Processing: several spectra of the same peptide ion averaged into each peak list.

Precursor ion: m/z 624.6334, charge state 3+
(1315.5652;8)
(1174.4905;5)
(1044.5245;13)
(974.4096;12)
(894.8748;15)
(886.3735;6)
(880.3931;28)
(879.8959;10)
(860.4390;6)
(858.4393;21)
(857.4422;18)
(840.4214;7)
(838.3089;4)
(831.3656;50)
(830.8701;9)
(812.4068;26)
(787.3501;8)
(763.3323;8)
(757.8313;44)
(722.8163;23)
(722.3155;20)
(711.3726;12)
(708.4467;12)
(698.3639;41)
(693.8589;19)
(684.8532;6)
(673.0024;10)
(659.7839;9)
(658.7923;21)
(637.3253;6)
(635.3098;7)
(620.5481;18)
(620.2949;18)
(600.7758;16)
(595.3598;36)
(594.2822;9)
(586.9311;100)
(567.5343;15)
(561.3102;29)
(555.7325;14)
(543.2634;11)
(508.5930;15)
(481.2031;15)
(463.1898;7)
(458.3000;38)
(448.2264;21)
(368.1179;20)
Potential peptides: {"LPFAQDDSWNHIC[Carbamidomethyl]LR": "99%"}
Elemental formula: C83H122N24O24S
Share of listed intensity explained: 48%
Order taken from the database: S8-W9, C13-R15
Fragment assignments:
mz,ion
448.2264,y3
561.3102,y4
698.3639,y5
812.4068,y6
543.2634,y8++
600.7758,y9++
1315.5652,y10
722.3155,y11++
757.8313,y12++
831.3656,y13++
879.8959,y14++
586.9311,y14+++
787.3501,b7
1174.4905,b10
722.8163,y11++ 13C

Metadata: Species of origin: Zea mays. Fragmentation by CID.